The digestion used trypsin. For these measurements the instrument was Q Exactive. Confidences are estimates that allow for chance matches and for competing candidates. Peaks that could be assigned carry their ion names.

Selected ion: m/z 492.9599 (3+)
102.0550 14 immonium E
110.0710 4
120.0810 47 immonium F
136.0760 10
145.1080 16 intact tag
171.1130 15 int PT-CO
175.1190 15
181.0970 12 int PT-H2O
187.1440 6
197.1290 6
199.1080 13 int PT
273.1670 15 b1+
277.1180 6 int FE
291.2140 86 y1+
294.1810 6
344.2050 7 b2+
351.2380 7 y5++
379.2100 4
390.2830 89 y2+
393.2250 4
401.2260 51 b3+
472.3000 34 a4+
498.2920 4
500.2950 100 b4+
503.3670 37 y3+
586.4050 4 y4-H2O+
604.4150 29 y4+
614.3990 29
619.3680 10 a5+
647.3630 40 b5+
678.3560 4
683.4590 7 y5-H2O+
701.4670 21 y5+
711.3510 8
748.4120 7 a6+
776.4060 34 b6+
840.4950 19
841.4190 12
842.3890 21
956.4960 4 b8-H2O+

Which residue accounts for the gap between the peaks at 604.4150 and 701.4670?
The spacing comes out at 97.0520. That corresponds to proline (P), residue mass 97.0528.

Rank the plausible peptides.
1. [iTRAQ4plex]-QAGVFEPTIVK[iTRAQ4plex]: 0.99

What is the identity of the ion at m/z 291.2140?
The ion y1+ accounts for m/z 291.2140: the last residue (K), charge 1+.

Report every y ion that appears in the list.
y1, y2, y3, y4 and y5.

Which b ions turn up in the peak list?
b1, b2, b3, b4, b5 and b6.

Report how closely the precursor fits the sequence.
Taking 492.9603 as the calculated m/z, the error equals -0.9 ppm.